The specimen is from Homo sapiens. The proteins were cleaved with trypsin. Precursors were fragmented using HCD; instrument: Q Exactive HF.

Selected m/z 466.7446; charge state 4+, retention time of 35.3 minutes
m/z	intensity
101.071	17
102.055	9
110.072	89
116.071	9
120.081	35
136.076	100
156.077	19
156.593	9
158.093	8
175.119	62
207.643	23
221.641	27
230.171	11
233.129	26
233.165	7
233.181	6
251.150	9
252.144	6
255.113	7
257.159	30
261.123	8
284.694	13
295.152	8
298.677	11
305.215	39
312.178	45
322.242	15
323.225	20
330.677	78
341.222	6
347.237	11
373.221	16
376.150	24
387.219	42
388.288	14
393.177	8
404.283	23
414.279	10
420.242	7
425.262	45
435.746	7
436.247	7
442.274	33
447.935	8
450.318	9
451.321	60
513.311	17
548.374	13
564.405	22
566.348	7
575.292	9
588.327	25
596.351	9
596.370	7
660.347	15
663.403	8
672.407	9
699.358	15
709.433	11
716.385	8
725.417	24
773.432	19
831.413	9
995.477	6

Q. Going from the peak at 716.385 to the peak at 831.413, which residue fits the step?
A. The spacing of 115.028 matches aspartate (D), whose residue mass is 115.027.

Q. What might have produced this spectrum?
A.
* (+304.21)-HAM(+15.99)LPYDQYLHR [0.99]

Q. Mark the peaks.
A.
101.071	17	imm(Q)
102.055	9	none
110.072	89	imm(H)
116.071	9	none
120.081	35	none
136.076	100	imm(Y)
156.077	19	none
156.593	9	y2++
158.093	8	y1-NH3
175.119	62	y1
207.643	23	none
221.641	27	b1++
230.171	11	none
233.129	26	internal PY-CO
233.165	7	none
233.181	6	none
251.150	9	internal LH
252.144	6	none
255.113	7	none
257.159	30	b2++
261.123	8	internal PY
284.694	13	none
295.152	8	y2-NH3
298.677	11	none
305.215	39	whole tag
312.178	45	y2
322.242	15	none
323.225	20	none
330.677	78	b3++
341.222	6	none
347.237	11	none
373.221	16	none
376.150	24	internal PYD
387.219	42	b4++
388.288	14	none
393.177	8	none
404.283	23	none
414.279	10	a1
420.242	7	none
425.262	45	y3
435.746	7	b5++
436.247	7	b5++ iso1
442.274	33	b1
447.935	8	none
450.318	9	none
451.321	60	none
513.311	17	b2
548.374	13	none
564.405	22	none
566.348	7	none
575.292	9	none
588.327	25	y4
596.351	9	b3-CH4SO
596.370	7	none
660.347	15	b3
663.403	8	none
672.407	9	none
699.358	15	y5-NH3
709.433	11	b4-CH4SO
716.385	8	y5
725.417	24	none
773.432	19	b4
831.413	9	y6
995.477	6	none

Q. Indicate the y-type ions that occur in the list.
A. y1, y2, y3, y4, y5 and y6.

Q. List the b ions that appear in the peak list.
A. b1, b2, b3, b4 and b5.

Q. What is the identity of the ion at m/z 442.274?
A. m/z 442.274 is labelled b1, which refers to the first residue (H), charge 1+.